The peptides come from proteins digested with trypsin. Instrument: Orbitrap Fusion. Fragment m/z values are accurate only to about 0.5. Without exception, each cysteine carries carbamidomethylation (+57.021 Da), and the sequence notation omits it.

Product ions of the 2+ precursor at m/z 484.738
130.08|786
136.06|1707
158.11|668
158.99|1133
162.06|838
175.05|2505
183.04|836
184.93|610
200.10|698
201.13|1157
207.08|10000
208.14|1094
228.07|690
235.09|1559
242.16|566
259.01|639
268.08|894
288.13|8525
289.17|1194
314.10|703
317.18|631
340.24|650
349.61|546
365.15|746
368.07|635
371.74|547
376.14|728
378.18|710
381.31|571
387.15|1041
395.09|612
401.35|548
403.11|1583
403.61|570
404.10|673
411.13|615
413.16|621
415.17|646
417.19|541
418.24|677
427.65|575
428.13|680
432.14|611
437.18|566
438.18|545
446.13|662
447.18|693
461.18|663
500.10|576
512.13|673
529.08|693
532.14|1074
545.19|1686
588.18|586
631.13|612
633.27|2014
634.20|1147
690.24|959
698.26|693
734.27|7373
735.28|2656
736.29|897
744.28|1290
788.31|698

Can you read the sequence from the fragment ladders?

From precursor m/z 484.738 and charge 2+, the neutral mass comes to 967.461 Da.

With water plus a proton (19.018) as the starting point, the y ladder from the C-terminus reads:
y1 175.05: +156.03 = R
y2 288.13: +113.08 = L/I
y3 403.11: +114.98 = D
y4 532.14: +129.03 = E
y5 633.27: +101.13 = T
y6 734.27: +101.00 = T
From the last y ion to the whole peptide (MH+): 234.20 = possibly A + Y, or F + S, or H + P, or M(+15.99) + S (order not shown)

b series from the N-terminal end, starting value H+ (1.007):
b2 235.09: +234.08 = possibly A + Y, or F + S, or H + P, or M(+15.99) + S (order not shown)
b4 437.18: +202.09 = possibly A + M, or D + S, or T + T (order not shown)

Sequence with mass gaps: <234.08>TTEDLR. L stands for leucine or isoleucine, which have the same mass.

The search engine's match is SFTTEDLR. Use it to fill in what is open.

234.08 Da is SF, whose residues add up to 234.100.
Peptide mass: 967.461 Da (calculated).

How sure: 99%
Ion assignments:
- 158.11: y1-17
- 175.05: y1
- 207.08: a2
- 235.09: b2
- 288.13: y2
- 403.11: y3
- 437.18: b4
- 532.14: y4
- 633.27: y5
- 734.27: y6
- 735.28: y6 isotope